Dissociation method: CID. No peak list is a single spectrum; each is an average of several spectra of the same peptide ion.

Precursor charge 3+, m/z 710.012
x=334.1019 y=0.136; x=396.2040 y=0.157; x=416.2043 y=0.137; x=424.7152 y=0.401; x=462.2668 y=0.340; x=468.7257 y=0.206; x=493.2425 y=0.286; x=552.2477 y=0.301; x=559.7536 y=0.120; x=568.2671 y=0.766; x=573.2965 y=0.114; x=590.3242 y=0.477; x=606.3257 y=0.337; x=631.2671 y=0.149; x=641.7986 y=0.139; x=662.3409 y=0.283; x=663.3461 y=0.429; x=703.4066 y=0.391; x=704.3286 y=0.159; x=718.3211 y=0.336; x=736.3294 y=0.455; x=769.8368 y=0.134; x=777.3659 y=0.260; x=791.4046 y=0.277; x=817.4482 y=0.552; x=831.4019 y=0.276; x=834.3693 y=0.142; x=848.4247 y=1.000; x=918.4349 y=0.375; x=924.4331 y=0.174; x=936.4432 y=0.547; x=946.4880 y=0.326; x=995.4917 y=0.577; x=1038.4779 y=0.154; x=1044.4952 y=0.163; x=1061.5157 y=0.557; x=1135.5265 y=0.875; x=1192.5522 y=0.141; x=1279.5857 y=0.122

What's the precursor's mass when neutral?
With 1.00728 as the proton mass, (m/z − 1.00728) × 3 = 2127.014 Da.

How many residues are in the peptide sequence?
A total of 18 residues.

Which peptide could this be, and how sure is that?
- IHDWPSLSMDENLQMIAK, 0.99

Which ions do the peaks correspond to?
334.1019 int(SMD), 416.2043 b7-18^2+, 462.2668 y4, 468.7257 b8^2+, 552.2477 b4, 573.2965 y5-17, 590.3242 y5, 631.2671 int(PSLSMD), 703.4066 y6, 704.3286 precursor-17^3+, 718.3211 b6-18, 736.3294 b6, 769.8368 b13^2+, 817.4482 y7, 831.4019 b7-18, 918.4349 b8-18, 936.4432 b8, 946.4880 y8, 1044.4952 y9-17, 1061.5157 y9, 1192.5522 y10, 1279.5857 y11

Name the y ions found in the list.
y4, y5, y6, y7, y8, y9, y10 and y11.

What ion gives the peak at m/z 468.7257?
m/z 468.7257: b8^2+, the first 8 residues (IHDWPSLS), charge 2+.